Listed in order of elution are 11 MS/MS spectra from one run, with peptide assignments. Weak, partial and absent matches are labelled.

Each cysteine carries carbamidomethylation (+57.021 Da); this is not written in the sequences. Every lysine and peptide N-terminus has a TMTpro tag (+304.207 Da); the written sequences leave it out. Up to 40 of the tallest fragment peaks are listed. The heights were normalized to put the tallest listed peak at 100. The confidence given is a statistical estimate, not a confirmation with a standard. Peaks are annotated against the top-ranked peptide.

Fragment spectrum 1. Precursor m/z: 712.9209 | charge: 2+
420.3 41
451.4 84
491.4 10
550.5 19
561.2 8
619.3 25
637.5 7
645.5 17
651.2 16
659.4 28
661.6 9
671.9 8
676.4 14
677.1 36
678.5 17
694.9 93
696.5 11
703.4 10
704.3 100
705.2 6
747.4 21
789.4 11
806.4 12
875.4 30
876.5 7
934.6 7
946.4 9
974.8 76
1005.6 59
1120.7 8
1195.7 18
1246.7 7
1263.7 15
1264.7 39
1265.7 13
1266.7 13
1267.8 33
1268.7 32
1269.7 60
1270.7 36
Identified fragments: b1+ 420.3 | y1+ 451.4 | b2+ 491.4 | y2+ 550.5 | b3+ 619.3 | y3+ 678.5 | prec-H2O++ 704.3 | b4+ 747.4 | y4+ 806.4 | b5+ 875.4 | b5+ isotope 876.5 | y5+ 934.6 | b6+ 974.8 | y6+ 1005.6
Proposed sequence: DAQQQVK
Confidence in the match: confident, 99%
Modified residues: only the fixed ones; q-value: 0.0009; Protein match: Kinesin-like protein KIFC1 (KIFC1, Q9BW19); Species: Homo sapiens

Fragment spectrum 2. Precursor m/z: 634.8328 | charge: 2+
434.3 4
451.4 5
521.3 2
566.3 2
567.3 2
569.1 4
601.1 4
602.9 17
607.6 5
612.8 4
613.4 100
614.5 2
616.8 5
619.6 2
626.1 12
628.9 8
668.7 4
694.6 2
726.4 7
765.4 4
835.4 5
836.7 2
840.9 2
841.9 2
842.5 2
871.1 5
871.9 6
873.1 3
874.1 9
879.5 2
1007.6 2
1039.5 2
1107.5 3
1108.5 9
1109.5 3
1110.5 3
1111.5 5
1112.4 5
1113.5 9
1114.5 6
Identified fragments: b1+ 434.3 | prec-H2O++ 626.1 | b4+ 765.4 | y7+ 835.4 | b5+ 879.5
Proposed sequence: ESLMNQSR
Confidence in the match: probable, 90%
Modified residues: only the fixed ones; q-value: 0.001; Protein match: COMM domain-containing protein 1 (COMMD1, Q8N668); Species: Homo sapiens

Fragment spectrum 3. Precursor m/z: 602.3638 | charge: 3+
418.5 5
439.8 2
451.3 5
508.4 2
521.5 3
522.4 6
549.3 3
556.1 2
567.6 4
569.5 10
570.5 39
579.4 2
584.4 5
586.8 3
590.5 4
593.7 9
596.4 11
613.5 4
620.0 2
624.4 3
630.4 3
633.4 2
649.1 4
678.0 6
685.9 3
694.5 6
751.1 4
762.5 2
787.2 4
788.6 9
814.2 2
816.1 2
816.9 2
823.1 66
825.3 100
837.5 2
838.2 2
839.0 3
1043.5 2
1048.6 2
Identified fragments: b1+ 418.5 | y1+ 451.3 | y4++ 586.8 | prec-H2O+++ 596.4 | y5++ 630.4 | b3+ 633.4 | b6++ 678.0 | y6++ 694.5 | b4+ 762.5 | y3+ 1043.5
Proposed sequence: LQSECKK
Confidence in the match: probable, 90%
Modified residues: only the fixed ones; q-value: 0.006; Protein match: ARF GTPase-activating protein GIT2 (GIT2, Q14161); Species: Homo sapiens

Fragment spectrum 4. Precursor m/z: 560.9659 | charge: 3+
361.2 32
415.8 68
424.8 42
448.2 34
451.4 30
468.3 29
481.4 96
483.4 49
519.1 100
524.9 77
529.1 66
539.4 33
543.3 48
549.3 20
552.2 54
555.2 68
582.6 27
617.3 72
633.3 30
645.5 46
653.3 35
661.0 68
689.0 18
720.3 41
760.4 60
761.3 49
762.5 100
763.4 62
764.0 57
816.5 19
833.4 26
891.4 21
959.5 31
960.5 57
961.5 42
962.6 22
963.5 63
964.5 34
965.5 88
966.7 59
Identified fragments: y3+ 361.2 | b7++ 424.8 | y4+ 448.2 | b8++ 481.4 | y5+ 519.1 | y11++ or b9++ 524.9 | prec-H2O+++ 555.2 | b11++ 617.3 | y6+ 633.3 | b12++ 661.0 | y7+ 720.3 | y8+ 833.4
Proposed sequence: VASAGSAISNASGER
Confidence in the match: probable, 90%
Modified residues: only the fixed ones; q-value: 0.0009; Protein match: E3 ubiquitin-protein ligase MIB1 (MIB1, Q86YT6); Species: Homo sapiens

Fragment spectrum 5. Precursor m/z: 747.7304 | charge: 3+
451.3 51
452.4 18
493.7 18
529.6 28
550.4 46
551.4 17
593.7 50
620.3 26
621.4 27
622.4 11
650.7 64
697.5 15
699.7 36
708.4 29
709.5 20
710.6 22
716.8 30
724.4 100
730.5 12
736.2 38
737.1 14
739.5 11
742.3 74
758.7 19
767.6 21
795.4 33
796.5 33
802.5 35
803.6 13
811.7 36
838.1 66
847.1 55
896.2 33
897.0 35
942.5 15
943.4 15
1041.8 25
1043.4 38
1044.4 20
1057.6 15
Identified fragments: y1+ 451.3 | y1+ isotope 452.4 | b6++ 493.7 | b7++ 529.6 | y2+ 550.4 | y2+ isotope 551.4 | b8++ 593.7 | b3+ 620.3 | y3+ 621.4 | y3+ isotope 622.4 | b9++ 650.7 | y4+ 708.4 | b4-H2O+ 730.5 | b11++ 767.6 | y5+ 795.4 | y12++ 811.7 | b14++ 896.2 | y6+ 942.5 | b7+ 1057.6
Proposed sequence: EADQTHAQNFSSAVK
Confidence in the match: confident, 99%
Modified residues: only the fixed ones; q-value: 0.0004; Protein match: Transmembrane protein 201 (TMEM201, Q5SNT2); Species: Homo sapiens

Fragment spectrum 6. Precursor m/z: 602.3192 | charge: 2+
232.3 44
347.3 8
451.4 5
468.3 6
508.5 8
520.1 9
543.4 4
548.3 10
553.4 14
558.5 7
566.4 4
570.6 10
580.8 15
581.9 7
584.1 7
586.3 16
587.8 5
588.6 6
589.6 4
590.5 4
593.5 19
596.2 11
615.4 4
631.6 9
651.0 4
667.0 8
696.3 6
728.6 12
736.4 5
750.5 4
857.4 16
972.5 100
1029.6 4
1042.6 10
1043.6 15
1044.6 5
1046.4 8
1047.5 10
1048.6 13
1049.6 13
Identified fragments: y2+ 232.3 | y3+ 347.3 | b1+ 468.3 | prec-H2O++ 593.5 | b2+ 615.4 | b3+ 728.6 | y6+ 736.4 | b5+ 972.5 | b6+ 1029.6
Proposed sequence: YFIEDGR
Confidence in the match: confident, 98%
Modified residues: only the fixed ones; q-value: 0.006; Protein match: Neural cell adhesion molecule L1 (L1CAM, P32004); Species: Homo sapiens

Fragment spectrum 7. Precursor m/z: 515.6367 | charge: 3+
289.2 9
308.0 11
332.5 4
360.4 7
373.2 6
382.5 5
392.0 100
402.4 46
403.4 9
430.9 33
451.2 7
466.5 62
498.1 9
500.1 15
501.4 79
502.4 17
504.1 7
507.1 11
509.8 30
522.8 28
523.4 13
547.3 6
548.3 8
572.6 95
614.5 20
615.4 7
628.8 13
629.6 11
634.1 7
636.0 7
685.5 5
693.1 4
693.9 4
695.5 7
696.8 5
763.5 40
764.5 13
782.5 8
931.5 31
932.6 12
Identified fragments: y2+ 289.2 | y5++ 308.0 | y7++ 392.0 | y3+ 402.4 | y3+ isotope 403.4 | b5++ 430.9 | b6++ 466.5 | y9++ 500.1 | y4+ 501.4 | y4+ isotope 502.4 | prec-H2O+++ 509.8 | b7++ 522.8 | b2+ 547.3 | b8++ 572.6 | y5+ 614.5 | y5+ isotope 615.4 | b9++ 628.8 | y6+ 685.5 | b4+ 763.5 | b4+ isotope 764.5 | y7+ 782.5 | b6+ 931.5 | b6+ isotope 932.6
Proposed sequence: LETDPAIVINR
Confidence in the match: confident, 99%
Modified residues: only the fixed ones; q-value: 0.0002; Protein match: Phosphopantothenate--cysteine ligase (PPCS, Q9HAB8); Species: Homo sapiens

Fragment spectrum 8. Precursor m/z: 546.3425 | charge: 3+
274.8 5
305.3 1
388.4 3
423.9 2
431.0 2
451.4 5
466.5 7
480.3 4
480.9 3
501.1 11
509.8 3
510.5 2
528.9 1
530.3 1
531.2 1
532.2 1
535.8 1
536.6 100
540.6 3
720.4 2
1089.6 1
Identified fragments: y2++ 274.8 | y1+ 451.4 | b6++ 466.5 | b7-H2O++ or b2-H2O+ 501.1 | b7++ 509.8 | b8-H2O++ 536.6 | prec-H2O+++ 540.6 | b8+ 1089.6
Proposed sequence: LTEIVASAPK
Confidence in the match: possible, 60%

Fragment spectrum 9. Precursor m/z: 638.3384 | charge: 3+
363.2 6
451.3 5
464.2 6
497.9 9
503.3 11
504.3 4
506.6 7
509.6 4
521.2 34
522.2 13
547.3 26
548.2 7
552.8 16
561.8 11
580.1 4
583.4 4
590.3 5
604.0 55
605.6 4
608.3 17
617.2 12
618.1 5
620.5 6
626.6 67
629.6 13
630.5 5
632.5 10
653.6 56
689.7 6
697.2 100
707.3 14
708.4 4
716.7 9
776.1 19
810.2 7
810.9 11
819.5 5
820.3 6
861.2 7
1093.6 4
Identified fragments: y3+ 363.2 | y9-H2O++ 451.3 | y4+ 464.2 | b5++ 497.9 | y5-H2O+ 503.3 | y5-H2O+ isotope 504.3 | y5+ 521.2 | y5+ isotope 522.2 | b6++ 547.3 | y6-H2O+ 590.3 | b7++ 604.0 | y6+ 608.3 | prec-H2O+++ 632.5 | b8++ 653.6 | b9++ 697.2 | y7+ 707.3 | y7+ isotope 708.4 | b10-H2O++ 716.7 | b11++ 776.1 | y8+ 820.3 | b6+ 1093.6
Proposed sequence: YTDYFVIVSGTSTR
Confidence in the match: probable, 90%
Modified residues: only the fixed ones; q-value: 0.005; Protein match: Mitochondrial assembly of ribosomal large subunit protein 1 (MALSU1, Q96EH3); Species: Homo sapiens

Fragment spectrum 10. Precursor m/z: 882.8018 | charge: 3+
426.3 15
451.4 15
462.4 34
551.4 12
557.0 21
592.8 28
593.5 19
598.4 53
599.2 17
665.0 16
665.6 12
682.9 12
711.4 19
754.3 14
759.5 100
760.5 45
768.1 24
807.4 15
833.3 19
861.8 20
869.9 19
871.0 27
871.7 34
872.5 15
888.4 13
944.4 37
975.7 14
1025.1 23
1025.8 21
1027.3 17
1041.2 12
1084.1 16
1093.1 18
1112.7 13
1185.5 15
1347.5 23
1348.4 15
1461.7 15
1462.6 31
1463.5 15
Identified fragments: y1+ 451.4 | b2+ 551.4 | y7++ 557.0 | y2+ 598.4 | b3+ 665.6 | b10++ 682.9 | b11++ 711.4 | y4+ 754.3 | b12++ 768.1 | b16++ 975.7 | b17++ 1025.1 | y7+ 1112.7
Proposed sequence: FVNDLGVDEAGIDQDGVFK
Confidence in the match: probable, 90%
Modified residues: only the fixed ones; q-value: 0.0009; Protein match: Ubiquitin-protein ligase E3B (UBE3B, Q7Z3V4); Species: Homo sapiens

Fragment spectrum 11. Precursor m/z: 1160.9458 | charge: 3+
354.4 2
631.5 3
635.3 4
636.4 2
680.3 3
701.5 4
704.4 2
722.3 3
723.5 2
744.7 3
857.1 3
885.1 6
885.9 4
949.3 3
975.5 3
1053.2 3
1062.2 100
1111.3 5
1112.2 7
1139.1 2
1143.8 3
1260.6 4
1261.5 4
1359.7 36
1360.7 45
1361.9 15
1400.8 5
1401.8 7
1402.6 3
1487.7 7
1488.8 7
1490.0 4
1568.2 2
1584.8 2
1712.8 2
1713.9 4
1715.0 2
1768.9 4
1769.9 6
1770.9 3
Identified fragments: b8++ 680.3 | y16++ 885.1 | y17++ 949.3 | y8+ 975.5 | y20++ 1111.3 | b7+ 1260.6 | b8+ 1359.7 | y12+ 1400.8 | y13+ 1487.7 | y13+ isotope 1488.8 | b10+ 1584.8 | b11+ 1712.8 | y16+ 1768.9
Proposed sequence: QLYCYEVVPQQPALSPVTQCVLESVLR
Confidence in the match: probable, 90%
Modified residues: only the fixed ones; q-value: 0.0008; Protein match: Coronin-7 (CORO7, P57737); Species: Homo sapiens

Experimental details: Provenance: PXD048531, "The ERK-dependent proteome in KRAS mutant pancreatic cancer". Sample organism: Homo sapiens. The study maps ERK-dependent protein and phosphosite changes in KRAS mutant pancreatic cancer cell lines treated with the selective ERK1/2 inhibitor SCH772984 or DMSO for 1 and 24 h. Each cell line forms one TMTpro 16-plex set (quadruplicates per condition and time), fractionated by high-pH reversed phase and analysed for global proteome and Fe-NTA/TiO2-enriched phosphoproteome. Experimental condition: material: cultured cells; health: pancreatic ductal adenocarcinoma (KRAS mutant); extract: total peptides (global proteome); multiplexed conditions: SCH772984 1 uM vs vehicle (DMSO), 1 h and 24 h; fraction: 16. Protease: trypsin. How were the spectra acquired? On Orbitrap Fusion Lumos, using CID. Fragment masses are of low resolution, good to about 0.5 m/z.